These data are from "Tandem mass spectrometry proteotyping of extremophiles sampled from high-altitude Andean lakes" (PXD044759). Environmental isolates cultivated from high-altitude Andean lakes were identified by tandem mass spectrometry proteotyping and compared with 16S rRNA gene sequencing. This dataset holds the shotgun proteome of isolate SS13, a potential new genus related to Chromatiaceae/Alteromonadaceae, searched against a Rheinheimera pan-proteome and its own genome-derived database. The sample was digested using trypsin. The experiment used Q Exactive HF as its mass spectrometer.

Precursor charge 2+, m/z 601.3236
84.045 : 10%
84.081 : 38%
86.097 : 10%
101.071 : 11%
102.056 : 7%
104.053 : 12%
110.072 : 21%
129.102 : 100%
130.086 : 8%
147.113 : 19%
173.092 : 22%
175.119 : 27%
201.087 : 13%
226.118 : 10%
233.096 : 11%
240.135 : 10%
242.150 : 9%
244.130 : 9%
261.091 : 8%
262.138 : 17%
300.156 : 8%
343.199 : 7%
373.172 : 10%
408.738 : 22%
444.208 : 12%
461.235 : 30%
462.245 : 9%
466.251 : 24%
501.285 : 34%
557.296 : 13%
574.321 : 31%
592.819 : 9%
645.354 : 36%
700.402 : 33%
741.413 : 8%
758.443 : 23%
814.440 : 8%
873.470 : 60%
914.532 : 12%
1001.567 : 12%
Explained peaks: 147.113 = y1; 262.138 = y2; 461.235 = y4; 574.321 = y5; 645.354 = y6; 758.443 = y7; 873.470 = y8; 1001.567 = y9; 501.285 = y9²⁺; 201.087 = b2; 444.208 = b4; 557.296 = b5; 741.413 = b7; 129.102 = y1-H2O; 130.086 = y1-NH3; 244.130 = y2-H2O; 373.172 = y3-NH3; 462.245 = b9-NH3²⁺; 173.092 = a2; 592.819 = prec-NH3²⁺; 300.156 = internal-DLA; 84.045 = immonium E-H2O; 84.081 = immonium K-NH3; 86.097 = immonium L/I; 101.071 = immonium Q; 102.056 = immonium E
Top candidate: AEKDLALAQDK
Confidence: very strong
Mods: none
Formula: C51H88N14O19
Error: -2.0 ppm
Bonds covered: 8 of 10
Observed mass: 1200.633 Da
Order not shown by the fragments: A1-E2, A8-Q9